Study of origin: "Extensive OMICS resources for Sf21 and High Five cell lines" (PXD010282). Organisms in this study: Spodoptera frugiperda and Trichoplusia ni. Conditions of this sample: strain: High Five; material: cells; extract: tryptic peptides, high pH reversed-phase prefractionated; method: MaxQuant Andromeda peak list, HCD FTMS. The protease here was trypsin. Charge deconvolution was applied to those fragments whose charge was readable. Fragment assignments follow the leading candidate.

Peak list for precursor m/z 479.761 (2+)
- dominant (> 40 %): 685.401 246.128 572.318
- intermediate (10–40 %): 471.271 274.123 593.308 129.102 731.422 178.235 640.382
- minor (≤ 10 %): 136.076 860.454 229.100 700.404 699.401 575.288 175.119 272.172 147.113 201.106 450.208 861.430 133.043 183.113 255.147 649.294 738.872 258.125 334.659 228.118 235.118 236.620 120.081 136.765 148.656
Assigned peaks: 175.119 y1 | 272.172 y2 | 471.271 y4 | 572.318 y5 | 685.401 y6 | 274.123 b2 | 255.147 y2-NH3 | 133.043 a1 | 246.128 a2
Proposed peptide: C(cam)LLTAQPR - very high, 99%
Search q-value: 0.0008 | Measured neutral mass: 957.507 Da | Order not fixed by the main ion series: C1-L2, A5-Q6